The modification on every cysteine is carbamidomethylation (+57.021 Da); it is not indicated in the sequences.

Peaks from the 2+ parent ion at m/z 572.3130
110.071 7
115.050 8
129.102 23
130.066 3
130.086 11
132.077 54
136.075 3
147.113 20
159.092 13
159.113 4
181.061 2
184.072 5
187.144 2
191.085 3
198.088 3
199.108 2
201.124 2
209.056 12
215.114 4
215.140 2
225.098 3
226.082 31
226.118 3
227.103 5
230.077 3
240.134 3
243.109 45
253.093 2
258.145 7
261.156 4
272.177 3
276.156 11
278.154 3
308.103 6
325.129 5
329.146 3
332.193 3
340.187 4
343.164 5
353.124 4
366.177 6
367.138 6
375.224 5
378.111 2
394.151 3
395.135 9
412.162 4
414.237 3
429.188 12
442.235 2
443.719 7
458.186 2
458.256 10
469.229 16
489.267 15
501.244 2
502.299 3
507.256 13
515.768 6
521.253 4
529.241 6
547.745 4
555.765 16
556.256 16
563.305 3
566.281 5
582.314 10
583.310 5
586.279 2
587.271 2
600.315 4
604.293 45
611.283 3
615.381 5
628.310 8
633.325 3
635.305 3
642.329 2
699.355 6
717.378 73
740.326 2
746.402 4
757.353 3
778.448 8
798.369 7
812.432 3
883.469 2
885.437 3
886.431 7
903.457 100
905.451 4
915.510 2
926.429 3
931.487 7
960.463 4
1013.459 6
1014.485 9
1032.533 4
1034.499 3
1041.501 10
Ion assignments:
y1-H2O 129.102
y1 147.113
y9-NH3 2+ 507.256
y1-NH3 130.086
y8 2+ 458.256
y7 778.448
Imm-H 110.071
b3 366.177
b4 529.241
y9 2+ 515.768
y6 615.381
y2 261.156
b7 812.432
y5 502.299
Imm-Y 136.075
y3 332.193
parent-H2O 2+ 563.305
b8 2+ 442.235
y8 915.510
a2 201.124
b8 883.469
a4 501.244
b5 642.329
Best hit: IDHYLGLANK
Posterior probability: 0.90
Modifications: none; Formula: C52H82N14O15; Precursor mass error: +2.7 ppm; Backbone bonds with an ion: 8 of 9; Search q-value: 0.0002; From protein: Reticulon-4 (Rtn4, Q99P72); Position in protein: 1132-1141; Protein's organism: Mus musculus; Precursor neutral mass: 1142.611 Da; Cleavage: one end was not made by the enzyme; Order not shown by the fragments: G6-L7

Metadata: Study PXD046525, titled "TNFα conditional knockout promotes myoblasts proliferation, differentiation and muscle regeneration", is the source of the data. Source organism: Mus musculus. The sample: material: primary myoblasts; genotype: floxed control (Tnf flox); time: 2 days differentiation; extract: cytoplasmic protein fraction. The proteins underwent trypsin digestion. Mass spectrometer Orbitrap Exploris 480, fragmentation HCD.